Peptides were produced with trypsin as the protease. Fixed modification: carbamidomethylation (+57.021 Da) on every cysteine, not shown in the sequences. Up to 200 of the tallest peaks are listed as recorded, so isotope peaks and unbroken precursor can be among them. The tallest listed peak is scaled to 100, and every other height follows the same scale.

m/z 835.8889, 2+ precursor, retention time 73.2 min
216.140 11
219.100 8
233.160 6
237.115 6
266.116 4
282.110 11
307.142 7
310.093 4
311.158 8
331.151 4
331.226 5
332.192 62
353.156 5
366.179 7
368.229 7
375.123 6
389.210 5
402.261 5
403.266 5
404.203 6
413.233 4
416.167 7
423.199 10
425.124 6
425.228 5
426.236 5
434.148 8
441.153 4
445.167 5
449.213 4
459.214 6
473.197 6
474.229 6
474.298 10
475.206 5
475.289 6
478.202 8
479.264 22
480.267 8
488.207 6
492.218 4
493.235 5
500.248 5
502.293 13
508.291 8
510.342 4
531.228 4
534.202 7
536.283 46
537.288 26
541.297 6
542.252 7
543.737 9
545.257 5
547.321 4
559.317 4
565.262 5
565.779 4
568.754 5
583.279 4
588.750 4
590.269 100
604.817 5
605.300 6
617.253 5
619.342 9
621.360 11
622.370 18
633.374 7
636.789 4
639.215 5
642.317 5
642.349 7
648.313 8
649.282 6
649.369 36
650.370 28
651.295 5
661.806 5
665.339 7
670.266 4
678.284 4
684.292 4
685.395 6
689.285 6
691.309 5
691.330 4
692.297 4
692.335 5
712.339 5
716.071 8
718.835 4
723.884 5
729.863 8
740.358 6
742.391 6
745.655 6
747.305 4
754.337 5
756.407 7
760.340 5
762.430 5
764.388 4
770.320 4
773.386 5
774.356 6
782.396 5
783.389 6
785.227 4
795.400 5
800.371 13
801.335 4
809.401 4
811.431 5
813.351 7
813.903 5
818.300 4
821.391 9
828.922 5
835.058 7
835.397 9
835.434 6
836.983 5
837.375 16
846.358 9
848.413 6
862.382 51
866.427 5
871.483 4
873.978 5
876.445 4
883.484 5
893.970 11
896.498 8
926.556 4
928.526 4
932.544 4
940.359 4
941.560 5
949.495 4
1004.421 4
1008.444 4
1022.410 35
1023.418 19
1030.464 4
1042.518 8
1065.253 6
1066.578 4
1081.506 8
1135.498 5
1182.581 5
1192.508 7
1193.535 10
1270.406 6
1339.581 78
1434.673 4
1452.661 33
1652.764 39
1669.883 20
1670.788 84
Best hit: AFIFGLCGNTPWCK
Confidence in the match: 0.99
Competing matches: none
Elemental formula: C77H111N19O19S2 | Theoretical neutral mass: 1669.7745 Da | Share of listed intensity explained: 40% | Bond coverage: 11 of 13 | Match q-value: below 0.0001 | Precursor neutral mass: 1669.763 Da
Annotated peaks: 307.142: y2, 332.192: b3, 475.206: y3-18, 479.264: b4, 480.267: b4 iso1, 508.291: a5, 536.283: b5, 537.288: b5 iso1, 590.269: y4, 649.369: b6, 650.370: b6 iso1, 691.309: y5, 800.371: y13^2+, 809.401: b7, 848.413: b8-18, 862.382: y7, 866.427: b8, 1022.410: y8, 1023.418: y8 iso1, 1081.506: b10, 1135.498: y9, 1192.508: y10, 1339.581: y11, 1434.673: y12-18, 1452.661: y12